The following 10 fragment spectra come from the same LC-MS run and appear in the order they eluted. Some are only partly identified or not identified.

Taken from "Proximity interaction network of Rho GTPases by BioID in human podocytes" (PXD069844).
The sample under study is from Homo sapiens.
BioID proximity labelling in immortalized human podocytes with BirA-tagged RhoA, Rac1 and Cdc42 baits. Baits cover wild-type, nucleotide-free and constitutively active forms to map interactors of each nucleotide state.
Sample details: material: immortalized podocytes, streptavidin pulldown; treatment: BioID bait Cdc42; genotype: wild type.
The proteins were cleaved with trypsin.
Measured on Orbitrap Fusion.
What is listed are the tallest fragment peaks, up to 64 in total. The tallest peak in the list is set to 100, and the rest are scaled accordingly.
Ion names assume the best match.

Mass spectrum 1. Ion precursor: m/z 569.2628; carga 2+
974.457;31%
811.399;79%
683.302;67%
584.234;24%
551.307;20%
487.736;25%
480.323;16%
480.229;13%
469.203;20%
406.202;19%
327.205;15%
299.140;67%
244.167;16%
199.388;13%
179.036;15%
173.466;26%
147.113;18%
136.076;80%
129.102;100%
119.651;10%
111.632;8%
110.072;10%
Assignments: y1 +K (147.113), y4 +E(+21.98)NG (469.203), y5 +D (584.234), y6 +V (683.302), y7 +K (811.399), y7(2+) (406.202), y8 +Y (974.457), y8(2+) (487.736), y1-H2O (129.102), a2 (299.140), immonium Y (136.076)
Best candidate: YYKVDENGK with a sodium ion in place of a proton (+21.982 Da) (unlocalised)
Reliability: 90%
Other candidates: none in contention

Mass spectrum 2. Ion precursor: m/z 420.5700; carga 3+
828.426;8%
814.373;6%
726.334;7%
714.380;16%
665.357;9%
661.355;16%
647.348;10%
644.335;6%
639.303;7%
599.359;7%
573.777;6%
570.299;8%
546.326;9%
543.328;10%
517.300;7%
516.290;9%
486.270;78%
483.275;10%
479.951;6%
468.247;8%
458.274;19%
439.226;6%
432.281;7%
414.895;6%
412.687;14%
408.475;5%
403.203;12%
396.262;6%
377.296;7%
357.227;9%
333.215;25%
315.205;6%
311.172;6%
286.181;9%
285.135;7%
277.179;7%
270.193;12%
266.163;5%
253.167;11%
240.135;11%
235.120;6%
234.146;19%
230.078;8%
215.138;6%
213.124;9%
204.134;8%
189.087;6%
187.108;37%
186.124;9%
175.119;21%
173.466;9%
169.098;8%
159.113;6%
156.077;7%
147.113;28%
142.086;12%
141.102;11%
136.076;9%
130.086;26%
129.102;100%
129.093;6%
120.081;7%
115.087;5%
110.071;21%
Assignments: y1 +K (147.113), y2 +K(+58.01) (333.215), y3 +V (432.281), y4 +N (546.326), y5 +D (661.355), b2 +LR (270.193), b3 +S (357.227), b4 +E (486.270), b5 +I (599.359), b6 +D (714.380), b7 +N (828.426), y1-H2O (129.102), y1-NH3 (130.086), y2-H2O (315.205), y5-NH3 (644.335), b2-NH3 (253.167), b4-NH3(2+) (235.120), a4 (458.274), parent-NH3(3+) (414.895)
Best candidate: LRSEIDNVK(+58.01)K
Reliability: 75%
Other candidates: none in contention

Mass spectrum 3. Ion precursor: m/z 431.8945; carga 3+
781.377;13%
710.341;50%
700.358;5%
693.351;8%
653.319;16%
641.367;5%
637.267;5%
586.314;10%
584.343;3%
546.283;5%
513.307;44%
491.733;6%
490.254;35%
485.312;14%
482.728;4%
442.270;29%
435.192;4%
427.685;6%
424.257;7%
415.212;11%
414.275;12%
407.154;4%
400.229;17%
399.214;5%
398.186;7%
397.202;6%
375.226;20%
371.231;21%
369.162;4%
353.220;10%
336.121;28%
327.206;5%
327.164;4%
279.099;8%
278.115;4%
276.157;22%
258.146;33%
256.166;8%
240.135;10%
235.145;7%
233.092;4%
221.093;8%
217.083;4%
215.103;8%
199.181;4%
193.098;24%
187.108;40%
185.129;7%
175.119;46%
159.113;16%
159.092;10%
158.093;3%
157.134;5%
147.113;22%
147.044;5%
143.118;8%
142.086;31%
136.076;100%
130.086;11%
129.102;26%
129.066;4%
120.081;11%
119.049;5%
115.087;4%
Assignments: y1 +K (147.113), y2 +E (276.157), y3 +V (375.226), y4 +D (490.254), y5 +Y (653.319), y5(2+) (327.164), y6 +G (710.341), y7 +A (781.377), b2 +K(+58.01)A (258.146), b3 +L (371.231), b4 +A (442.270), b5 +A (513.307), b6 +A (584.343), b7 +G (641.367), y1-H2O (129.102), y1-NH3 (130.086), b2-H2O (240.135), b3-H2O (353.220), b4-H2O (424.257), a1 (159.113), a4 (414.275), a5 (485.312), AG internal (129.066), AL-CO internal (157.134), AL internal (185.129), DV-CO internal (187.108), GY-CO internal (193.098), DV internal (215.103), GY internal (221.093), ALA internal (256.166), YD internal (279.099), ALAA internal (327.206), GYD internal (336.121), GYDV internal (435.192), immonium Y (136.076)
Best candidate: K(+58.01)ALAAAGYDVEK
Reliability: 75%
Other candidates: none in contention

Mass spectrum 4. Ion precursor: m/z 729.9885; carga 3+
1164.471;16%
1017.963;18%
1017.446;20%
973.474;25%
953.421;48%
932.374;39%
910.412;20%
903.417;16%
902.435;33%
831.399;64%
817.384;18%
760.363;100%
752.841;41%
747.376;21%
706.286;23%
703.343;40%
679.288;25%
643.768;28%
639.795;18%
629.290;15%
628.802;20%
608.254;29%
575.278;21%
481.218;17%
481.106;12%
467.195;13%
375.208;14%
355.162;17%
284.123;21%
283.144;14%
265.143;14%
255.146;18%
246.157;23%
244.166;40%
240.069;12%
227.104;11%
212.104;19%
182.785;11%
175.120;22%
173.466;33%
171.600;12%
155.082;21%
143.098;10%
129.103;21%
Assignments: y1 +R (175.120), y2 +A (246.157), y5 +AEE (575.278), y7 +GA (703.343), y8 +G (760.363), y9 +A (831.399), y10 +A (902.435), y11 +A (973.474), y14(2+) +PGE (628.802), y16(2+) +PE(+21.98) (752.841), y20(2+) (953.421), y22(2+) +GA (1017.446), b2 +GP (155.082), b3 +G (212.104), b4 +A (283.144), b10 (932.374), y6-NH3 (629.290), a4 (255.146), PGE internal (284.123), EQP internal (355.162)
Best candidate: GPGASGEQPEPGEAAAGGAAEEAR plus a sodium ion in place of a proton (+21.982 Da), site not determined
Reliability: 90%
Other candidates: none in contention

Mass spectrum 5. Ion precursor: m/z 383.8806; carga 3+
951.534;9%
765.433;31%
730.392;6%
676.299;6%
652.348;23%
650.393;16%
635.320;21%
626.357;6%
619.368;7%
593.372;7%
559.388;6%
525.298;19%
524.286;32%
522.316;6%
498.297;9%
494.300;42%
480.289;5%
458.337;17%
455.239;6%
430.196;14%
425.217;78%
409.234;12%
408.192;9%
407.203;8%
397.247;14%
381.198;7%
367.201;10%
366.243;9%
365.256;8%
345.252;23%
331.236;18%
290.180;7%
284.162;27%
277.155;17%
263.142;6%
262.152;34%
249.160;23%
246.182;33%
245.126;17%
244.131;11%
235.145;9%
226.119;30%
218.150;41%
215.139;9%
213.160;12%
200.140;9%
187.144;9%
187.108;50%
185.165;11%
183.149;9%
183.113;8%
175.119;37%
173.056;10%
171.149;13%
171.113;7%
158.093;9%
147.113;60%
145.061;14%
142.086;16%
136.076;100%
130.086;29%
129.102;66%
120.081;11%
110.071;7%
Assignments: y1 +R (175.119), y2 +S (262.152), y3 +Y (425.217), y4 +V (524.286), y5 +Q (652.348), y6 +I (765.433), y7 +K(+58.01) (951.534), b4 (498.297), b5 +Q (626.357), y1-NH3 (158.093), y2-NH3 (245.126), y3-H2O (407.203), y3-NH3 (408.192), y5-NH3 (635.320), b3-H2O (367.201), b4-H2O (480.289), a2 (171.113), PK(+58.01)I internal (397.247), immonium Y (136.076)
Best candidate: TPK(+58.01)IQVYSR
Reliability: 75%
Other candidates: none in contention

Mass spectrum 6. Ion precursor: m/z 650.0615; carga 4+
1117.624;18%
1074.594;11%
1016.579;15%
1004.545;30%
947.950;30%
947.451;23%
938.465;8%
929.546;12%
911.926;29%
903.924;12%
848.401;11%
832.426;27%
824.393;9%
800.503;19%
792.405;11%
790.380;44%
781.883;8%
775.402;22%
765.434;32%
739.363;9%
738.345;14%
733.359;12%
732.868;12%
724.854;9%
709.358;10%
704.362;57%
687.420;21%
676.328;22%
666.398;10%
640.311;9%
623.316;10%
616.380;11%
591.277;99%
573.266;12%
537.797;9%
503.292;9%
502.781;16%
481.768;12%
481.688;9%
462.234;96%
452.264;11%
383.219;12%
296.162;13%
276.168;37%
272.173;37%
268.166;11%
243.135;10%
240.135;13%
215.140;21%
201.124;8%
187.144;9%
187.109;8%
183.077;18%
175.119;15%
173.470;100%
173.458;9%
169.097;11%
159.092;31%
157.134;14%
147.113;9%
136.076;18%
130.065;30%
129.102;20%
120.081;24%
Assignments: -
Best candidate: unassigned

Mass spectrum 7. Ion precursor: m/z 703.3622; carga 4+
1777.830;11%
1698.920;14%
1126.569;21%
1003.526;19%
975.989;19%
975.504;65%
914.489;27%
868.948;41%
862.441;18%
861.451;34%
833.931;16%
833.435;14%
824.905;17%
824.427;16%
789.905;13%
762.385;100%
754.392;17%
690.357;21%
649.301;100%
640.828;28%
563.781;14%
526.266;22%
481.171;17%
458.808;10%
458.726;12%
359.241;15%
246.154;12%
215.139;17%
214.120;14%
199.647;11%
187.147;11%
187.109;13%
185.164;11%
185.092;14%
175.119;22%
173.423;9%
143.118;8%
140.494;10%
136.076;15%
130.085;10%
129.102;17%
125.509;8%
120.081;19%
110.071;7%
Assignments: y1 +R (175.119), y2 +A (246.154), y3 +L (359.241), y5 +C(+58.01)E (649.301), y6 +I (762.385), y7 +V (861.451), y8 +N (975.504), b7 (914.489), b9 +PD (1126.569), b9(2+) (563.781), b11(2+) +PG (640.828), b12(2+) +V (690.357), b13(2+) +Q (754.392), b15(2+) +SA (833.435), b16(2+) +A (868.948), y16-H2O(2+) (833.931), b15-H2O(2+) (824.427), b15-NH3(2+) (824.905), VN internal (214.120)
Best candidate: LK(+58.01)EKLEDPDPGVQSAAVNVIC(+58.01)ELAR
Reliability: 35%
Other candidates: LKEK(+58.01)LEDPDPGVQSAAVNVIC(+58.01)ELAR [35%]

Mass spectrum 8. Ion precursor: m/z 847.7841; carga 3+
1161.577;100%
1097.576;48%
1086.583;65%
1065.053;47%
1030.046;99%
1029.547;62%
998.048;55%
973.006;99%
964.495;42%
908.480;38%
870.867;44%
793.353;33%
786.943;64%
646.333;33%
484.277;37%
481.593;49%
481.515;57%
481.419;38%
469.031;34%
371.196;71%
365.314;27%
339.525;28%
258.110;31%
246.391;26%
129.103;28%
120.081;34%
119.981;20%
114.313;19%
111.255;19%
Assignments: y10 (1161.577), y14(2+) (786.943), y16(2+) +QD (908.480), y17(2+) +E (973.006), y18(2+) +L (1029.547), b3 +Q(+0.98)GA (258.110), b4 +L (371.196), b5 +L (484.277), y10-CH4SO (1097.576), y17-NH3(2+) (964.495), y18(2+) isotope (1030.046)
Best candidate: Q(+0.98)GALLLEQDGIIKPWM(+15.99)GGEISLR
Reliability: 80%
Other candidates: Q(+0.98)GALLLEQDGIIKPW(+15.99)MGGEISLR [5%]

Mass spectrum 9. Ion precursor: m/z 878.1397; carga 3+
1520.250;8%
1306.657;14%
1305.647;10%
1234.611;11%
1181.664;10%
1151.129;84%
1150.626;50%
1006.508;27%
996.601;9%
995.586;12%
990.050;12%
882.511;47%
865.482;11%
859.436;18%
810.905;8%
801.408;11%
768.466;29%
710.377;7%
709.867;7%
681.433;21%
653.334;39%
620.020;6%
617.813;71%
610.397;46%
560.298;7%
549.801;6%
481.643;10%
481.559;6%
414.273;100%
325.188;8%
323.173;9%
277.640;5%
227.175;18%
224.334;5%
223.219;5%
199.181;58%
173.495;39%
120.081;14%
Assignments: y9(2+) (560.298), y10 +D (1234.611), y10(2+) (617.813), y12(2+) +PS (709.867), b2 +LI (227.175), a2 (199.181), immonium F (120.081)
Best candidate: LIEKFIEN(+0.98)LLPSDGDFWIGLRR
Reliability: 25%
Other candidates: none in contention

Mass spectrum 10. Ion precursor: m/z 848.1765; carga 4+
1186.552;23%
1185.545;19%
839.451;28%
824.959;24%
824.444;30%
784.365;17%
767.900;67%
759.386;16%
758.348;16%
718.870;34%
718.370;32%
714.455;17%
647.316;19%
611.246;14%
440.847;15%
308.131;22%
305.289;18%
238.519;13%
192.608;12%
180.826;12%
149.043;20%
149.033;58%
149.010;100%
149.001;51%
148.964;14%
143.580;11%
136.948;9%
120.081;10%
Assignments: y2 +C(+58.01)K (308.131), y5 +PEI (647.316), y9 (1185.545), b13(2+) (718.370), b14(2+) +V (767.900), b15(2+) +L (824.444), b14-NH3(2+) (759.386), immonium F (120.081), b13(2+) isotope (718.870), y9 isotope (1186.552)
Best candidate: NHELSGLNKEELAVLLLQSDPFFM(+15.99)PEIC(+58.01)K as its M+1 isotope
Reliability: 60%
Other candidates: none in contention